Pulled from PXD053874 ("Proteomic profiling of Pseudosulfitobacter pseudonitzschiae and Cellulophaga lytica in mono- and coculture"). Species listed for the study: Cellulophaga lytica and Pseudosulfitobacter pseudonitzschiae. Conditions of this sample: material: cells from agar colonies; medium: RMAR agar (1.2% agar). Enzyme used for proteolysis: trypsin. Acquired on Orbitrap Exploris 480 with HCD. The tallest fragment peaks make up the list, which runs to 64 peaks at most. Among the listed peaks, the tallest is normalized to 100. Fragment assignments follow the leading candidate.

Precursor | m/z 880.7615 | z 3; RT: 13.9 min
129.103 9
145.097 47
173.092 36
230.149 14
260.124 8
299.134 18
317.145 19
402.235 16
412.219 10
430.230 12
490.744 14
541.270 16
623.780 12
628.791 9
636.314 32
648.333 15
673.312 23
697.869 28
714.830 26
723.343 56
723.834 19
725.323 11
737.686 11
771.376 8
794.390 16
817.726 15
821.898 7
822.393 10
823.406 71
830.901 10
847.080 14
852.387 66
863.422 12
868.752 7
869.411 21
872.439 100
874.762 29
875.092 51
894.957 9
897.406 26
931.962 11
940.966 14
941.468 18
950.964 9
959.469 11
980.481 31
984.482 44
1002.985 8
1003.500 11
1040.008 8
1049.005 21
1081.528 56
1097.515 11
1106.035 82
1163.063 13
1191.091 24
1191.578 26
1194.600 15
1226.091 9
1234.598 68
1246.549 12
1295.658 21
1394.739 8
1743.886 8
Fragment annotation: y_5 at 636.31; y_6 at 723.34; y_7 at 852.39; y_8 at 980.48; y_8²⁺ at 490.74; y_9 at 1081.53; y_9²⁺ at 541.27; y_10 at 1194.60; y_11 at 1295.66; y_11²⁺ at 648.33; y_12 at 1394.74; y_12²⁺ at 697.87; y_15 at 1743.89; y_15²⁺ at 872.44; y_16²⁺ at 940.97; y_17²⁺ at 984.48; y_18²⁺ at 1049.01; y_19²⁺ at 1106.04; y_21²⁺ at 1191.09; y_21³⁺ at 794.39; y_22²⁺ at 1234.60; y_23³⁺ at 847.08; b_2 at 173.09; b_3 at 260.12; b_4 at 317.15; b_5 at 430.23; b_7 at 673.31; b_9 at 897.41; b_12 at 1246.55; b_12²⁺ at 623.78; b_14²⁺ at 723.83; b_16²⁺ at 830.90; b_17²⁺ at 894.96; b_18²⁺ at 959.47; b_19²⁺ at 1002.99; y_16-H2O²⁺ at 931.96; y_18-H2O²⁺ at 1040.01; y_19-NH3²⁺ at 1097.52; y_22-NH3²⁺ at 1226.09; b_4-H2O at 299.13; b_5-H2O at 412.22; b_14-H2O²⁺ at 714.83; b_15-H2O²⁺ at 771.38; b_16-H2O²⁺ at 821.90; b_16-NH3²⁺ at 822.39; b_18-NH3²⁺ at 950.96; a_2 at 145.10; a_5 at 402.24; a_9 at 869.41; parent-H2O³⁺ at 874.76; parent-NH3³⁺ at 875.09; internal TK at 230.15; y_16²⁺ isotope at 941.47
Top candidate: TASGINESHPHDVTITKESPNYSR (confident, 99%)
Modifications: none
Chemical formula: C111H174N34O41
Theoretical neutral mass: 2639.2576 Da